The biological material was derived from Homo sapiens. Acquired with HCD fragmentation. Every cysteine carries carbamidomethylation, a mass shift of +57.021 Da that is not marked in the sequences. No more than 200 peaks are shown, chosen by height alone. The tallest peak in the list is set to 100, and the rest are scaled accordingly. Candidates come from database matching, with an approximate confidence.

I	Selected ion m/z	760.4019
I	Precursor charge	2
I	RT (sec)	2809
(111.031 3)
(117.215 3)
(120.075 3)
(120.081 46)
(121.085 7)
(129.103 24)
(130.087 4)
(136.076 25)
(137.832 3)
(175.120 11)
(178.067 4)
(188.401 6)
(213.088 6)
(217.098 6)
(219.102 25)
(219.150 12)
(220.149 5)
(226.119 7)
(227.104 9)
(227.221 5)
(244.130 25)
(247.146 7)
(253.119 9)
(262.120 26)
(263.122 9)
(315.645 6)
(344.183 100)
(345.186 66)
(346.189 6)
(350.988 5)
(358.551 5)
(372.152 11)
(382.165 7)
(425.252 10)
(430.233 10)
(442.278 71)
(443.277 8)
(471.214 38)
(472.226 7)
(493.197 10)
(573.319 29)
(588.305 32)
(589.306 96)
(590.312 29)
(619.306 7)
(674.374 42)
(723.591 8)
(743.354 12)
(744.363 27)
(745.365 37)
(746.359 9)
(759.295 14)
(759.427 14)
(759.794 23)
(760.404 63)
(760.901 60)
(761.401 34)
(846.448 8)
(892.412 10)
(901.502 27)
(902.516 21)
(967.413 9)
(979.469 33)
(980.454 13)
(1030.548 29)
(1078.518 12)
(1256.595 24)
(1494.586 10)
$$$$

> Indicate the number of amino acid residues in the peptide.
13 residues in total.

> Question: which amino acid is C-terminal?
Arginine (R).

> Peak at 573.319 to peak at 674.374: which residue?
Gap: 101.055 | Match: threonine (T) | Residue mass: 101.048

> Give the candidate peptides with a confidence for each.
FVDKENLTMPGLR, firm, 99%

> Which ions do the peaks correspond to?
| m/z | ion |
|---|---|
| 120.081 | immonium F |
| 121.085 | immonium F iso1 |
| 175.120 | y(1) |
| 219.150 | a(2) |
| 247.146 | b(2) |
| 425.252 | y(4)-NH3 |
| 442.278 | y(4) |
| 443.277 | y(4) iso1 |
| 573.319 | y(5) |
| 588.305 | b(10)(2+) |
| 619.306 | b(5) |
| 674.374 | y(6) |
| 760.404 | parent(2+) |
| 760.901 | parent(2+) iso1 |
| 761.401 | parent(2+) iso2 |
| 846.448 | b(7) |
| 901.502 | y(8) |
| 1030.548 | y(9) |
| 1078.518 | b(9) |

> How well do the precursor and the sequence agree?
The calculated value is m/z 760.4005, and the resulting error is +1.8 ppm.